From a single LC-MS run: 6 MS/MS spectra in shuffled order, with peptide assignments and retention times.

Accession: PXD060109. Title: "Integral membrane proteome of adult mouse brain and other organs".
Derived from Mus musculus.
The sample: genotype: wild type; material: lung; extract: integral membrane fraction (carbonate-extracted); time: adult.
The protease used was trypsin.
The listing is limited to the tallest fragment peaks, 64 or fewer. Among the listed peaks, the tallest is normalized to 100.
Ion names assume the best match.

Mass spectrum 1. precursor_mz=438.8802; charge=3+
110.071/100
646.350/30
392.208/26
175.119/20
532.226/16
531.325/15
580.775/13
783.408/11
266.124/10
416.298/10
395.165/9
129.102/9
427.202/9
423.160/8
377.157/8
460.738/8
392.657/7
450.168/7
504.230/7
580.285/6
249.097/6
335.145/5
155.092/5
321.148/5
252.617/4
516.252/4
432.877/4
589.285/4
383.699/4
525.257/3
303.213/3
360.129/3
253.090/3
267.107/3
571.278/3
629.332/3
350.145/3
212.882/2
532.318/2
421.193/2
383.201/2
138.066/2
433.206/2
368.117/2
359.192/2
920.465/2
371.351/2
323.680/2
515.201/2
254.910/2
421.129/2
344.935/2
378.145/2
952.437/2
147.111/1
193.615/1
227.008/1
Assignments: [(175.119, "y1"), (303.213, "y2"), (416.298, "y3"), (531.325, "y4"), (646.350, "y5"), (323.680, "y5^2"), (783.408, "y6"), (392.208, "y6^2"), (920.465, "y7"), (460.738, "y7^2"), (525.257, "y8^2"), (589.285, "y9^2"), (266.124, "b2"), (395.165, "b3"), (532.226, "b4"), (335.145, "b5^2"), (392.657, "b6^2"), (450.168, "b7^2"), (629.332, "y5-NH3"), (383.201, "y6-H2O^2"), (383.699, "y6-NH3^2"), (516.252, "y8-H2O^2"), (580.285, "y9-H2O^2"), (580.775, "y9-NH3^2"), (249.097, "b2-NH3"), (377.157, "b3-H2O"), (378.145, "b3-NH3"), (515.201, "b4-NH3"), (504.230, "a4"), (432.877, "parent-H2O^3"), (433.206, "parent-NH3^3"), (253.090, "internal HD"), (267.107, "internal EH"), (368.117, "internal HDD"), (110.071, "immonium H")]
Candidates:
1) HQEHHDDIKR, probability 99%
Retention time: 9.6 min

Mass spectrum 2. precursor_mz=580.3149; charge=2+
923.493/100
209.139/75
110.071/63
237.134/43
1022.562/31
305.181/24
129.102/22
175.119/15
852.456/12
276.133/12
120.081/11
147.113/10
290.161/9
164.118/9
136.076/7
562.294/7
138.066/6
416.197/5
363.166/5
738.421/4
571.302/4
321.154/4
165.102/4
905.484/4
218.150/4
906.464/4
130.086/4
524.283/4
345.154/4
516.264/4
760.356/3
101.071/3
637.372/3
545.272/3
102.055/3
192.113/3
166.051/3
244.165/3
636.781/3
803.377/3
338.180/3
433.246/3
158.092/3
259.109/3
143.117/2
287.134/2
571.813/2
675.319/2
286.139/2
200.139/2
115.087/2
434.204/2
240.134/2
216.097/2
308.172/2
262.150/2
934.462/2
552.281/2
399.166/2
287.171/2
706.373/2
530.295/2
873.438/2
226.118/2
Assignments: [(175.119, "y1"), (338.180, "y2"), (524.283, "y4"), (637.372, "y5"), (738.421, "y6"), (852.456, "y7"), (923.493, "y8"), (1022.562, "y9"), (237.134, "b2"), (308.172, "b3"), (158.092, "y1-NH3"), (321.154, "y2-NH3"), (905.484, "y8-H2O"), (906.464, "y8-NH3"), (290.161, "b3-H2O"), (209.139, "a2"), (216.097, "internal NT"), (287.134, "internal ANT"), (110.071, "immonium H"), (136.076, "immonium Y")]
Candidates:
1) HVANTLSVYR, probability 99%
Retention time: 48.6 min

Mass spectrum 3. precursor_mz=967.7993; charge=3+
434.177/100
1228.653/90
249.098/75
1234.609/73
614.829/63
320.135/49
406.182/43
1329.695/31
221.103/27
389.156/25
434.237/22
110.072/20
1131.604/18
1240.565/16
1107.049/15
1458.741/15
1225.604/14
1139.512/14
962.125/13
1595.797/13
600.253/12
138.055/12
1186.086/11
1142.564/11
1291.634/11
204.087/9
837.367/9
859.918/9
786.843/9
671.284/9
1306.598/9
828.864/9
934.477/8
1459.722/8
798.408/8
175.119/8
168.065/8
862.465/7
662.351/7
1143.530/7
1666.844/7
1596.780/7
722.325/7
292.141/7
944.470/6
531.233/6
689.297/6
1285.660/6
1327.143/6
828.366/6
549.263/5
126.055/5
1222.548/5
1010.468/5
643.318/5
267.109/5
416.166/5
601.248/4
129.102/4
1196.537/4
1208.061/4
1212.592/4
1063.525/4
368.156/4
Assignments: [(175.119, "y1"), (434.237, "y4"), (549.263, "y5"), (662.351, "y6"), (862.465, "y8"), (1131.604, "y11"), (1228.653, "y12"), (614.829, "y12^2"), (1329.695, "y13"), (1458.741, "y14"), (1595.797, "y15"), (798.408, "y15^2"), (1666.844, "y16"), (1063.525, "y20^2"), (1107.049, "y21^2"), (1142.564, "y22^2"), (1186.086, "y23^2"), (1234.609, "y24^2"), (1291.634, "y25^2"), (1327.143, "y26^2"), (249.098, "b2"), (320.135, "b3"), (434.177, "b4"), (531.233, "b5"), (689.297, "b7"), (1306.598, "b13"), (722.325, "b14^2"), (786.843, "b15^2"), (837.367, "b16^2"), (1225.604, "y24-H2O^2"), (416.166, "b4-H2O"), (600.253, "b6-H2O"), (601.248, "b6-NH3"), (671.284, "b7-H2O"), (828.366, "b16-H2O^2"), (828.864, "b16-NH3^2"), (221.103, "a2"), (292.141, "a3"), (406.182, "a4"), (962.125, "parent-NH3^3"), (267.109, "internal HE"), (368.156, "internal HET"), (110.072, "immonium H")]
Candidates:
1) [Gln->pyro-Glu]-QHANPSASC[Carbamidomethyl]VSLAHETPPTASILDATSR, probability 99%
Retention time: 95.7 min

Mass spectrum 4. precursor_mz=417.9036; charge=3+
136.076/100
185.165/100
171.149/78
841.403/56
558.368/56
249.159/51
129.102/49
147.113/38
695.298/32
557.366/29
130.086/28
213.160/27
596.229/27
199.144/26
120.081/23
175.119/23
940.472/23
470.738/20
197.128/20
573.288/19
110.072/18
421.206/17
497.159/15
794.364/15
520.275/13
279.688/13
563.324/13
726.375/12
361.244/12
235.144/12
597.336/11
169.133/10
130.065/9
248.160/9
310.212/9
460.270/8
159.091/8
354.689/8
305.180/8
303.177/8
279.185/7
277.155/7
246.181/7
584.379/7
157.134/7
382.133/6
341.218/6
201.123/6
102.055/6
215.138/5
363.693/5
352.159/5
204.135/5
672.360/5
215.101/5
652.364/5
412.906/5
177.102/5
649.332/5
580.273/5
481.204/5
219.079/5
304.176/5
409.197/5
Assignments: [(147.113, "y1"), (246.181, "y2"), (597.336, "y5"), (726.375, "y6"), (363.693, "y6^2"), (841.403, "y7"), (421.206, "y7^2"), (940.472, "y8"), (470.738, "y8^2"), (520.275, "y9^2"), (213.160, "b2"), (129.102, "y1-H2O"), (130.086, "y1-NH3"), (354.689, "y6-H2O^2"), (185.165, "a2"), (352.159, "internal HDV"), (382.133, "internal DEH"), (481.204, "internal VDEH"), (497.159, "internal DEHD"), (102.055, "immonium E"), (110.072, "immonium H")]
Candidates:
1) LVVVDEHDVVK, probability 99%
Retention time: 65.8 min

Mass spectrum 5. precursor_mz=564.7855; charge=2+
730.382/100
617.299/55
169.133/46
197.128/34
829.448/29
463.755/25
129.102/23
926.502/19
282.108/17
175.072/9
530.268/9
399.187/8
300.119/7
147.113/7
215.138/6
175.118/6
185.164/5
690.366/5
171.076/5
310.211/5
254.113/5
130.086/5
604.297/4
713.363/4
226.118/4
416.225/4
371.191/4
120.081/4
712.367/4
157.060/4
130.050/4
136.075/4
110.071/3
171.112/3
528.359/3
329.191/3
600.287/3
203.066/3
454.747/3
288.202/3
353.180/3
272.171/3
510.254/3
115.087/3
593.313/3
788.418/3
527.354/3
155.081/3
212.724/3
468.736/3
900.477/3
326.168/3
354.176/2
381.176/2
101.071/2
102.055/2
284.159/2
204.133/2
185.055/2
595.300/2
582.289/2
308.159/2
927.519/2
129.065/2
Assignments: [(175.118, "y1"), (272.171, "y2"), (329.191, "y3"), (416.225, "y4"), (530.268, "y5"), (617.299, "y6"), (730.382, "y7"), (829.448, "y8"), (926.502, "y9"), (463.755, "y9^2"), (203.066, "b2"), (300.119, "b3"), (399.187, "b4"), (712.367, "y7-H2O"), (713.363, "y7-NH3"), (454.747, "y9-H2O^2"), (185.055, "b2-H2O"), (282.108, "b3-H2O"), (381.176, "b4-H2O"), (175.072, "a2"), (371.191, "a4"), (155.081, "internal GP"), (169.133, "internal PV-CO"), (197.128, "internal PV"), (284.159, "internal SPV"), (310.211, "internal PVL")]
Candidates:
1) DSPVLSNSGPR, probability 99%
Retention time: 45.2 min

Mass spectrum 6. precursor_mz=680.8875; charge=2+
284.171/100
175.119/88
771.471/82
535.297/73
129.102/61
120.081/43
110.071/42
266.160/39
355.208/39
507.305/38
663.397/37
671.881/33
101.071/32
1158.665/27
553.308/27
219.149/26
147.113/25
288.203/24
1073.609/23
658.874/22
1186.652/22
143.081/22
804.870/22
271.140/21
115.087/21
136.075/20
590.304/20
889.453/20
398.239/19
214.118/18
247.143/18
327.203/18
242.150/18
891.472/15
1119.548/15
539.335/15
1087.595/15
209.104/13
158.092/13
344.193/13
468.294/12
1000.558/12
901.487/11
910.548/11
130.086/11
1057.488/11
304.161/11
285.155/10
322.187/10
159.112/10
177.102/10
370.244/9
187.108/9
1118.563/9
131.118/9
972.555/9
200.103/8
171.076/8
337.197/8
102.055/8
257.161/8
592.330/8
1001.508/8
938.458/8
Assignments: [(175.119, "y1"), (771.471, "y7"), (143.081, "b2"), (271.140, "b3"), (590.304, "b5"), (901.487, "b8"), (1000.558, "b9"), (1087.595, "b10"), (1186.652, "b11"), (158.092, "y1-NH3"), (257.161, "y2-NH3"), (344.193, "y3-NH3"), (910.548, "y8-NH3"), (1073.609, "y9-NH3"), (535.297, "b10-H2O^2"), (115.087, "a2"), (1158.665, "a11"), (671.881, "parent-H2O^2"), (468.294, "internal RPLT"), (101.071, "immonium Q"), (136.075, "immonium Y")]
Candidates:
1) AAQYRPLTVSVR, probability 99%
Retention time: 61.0 min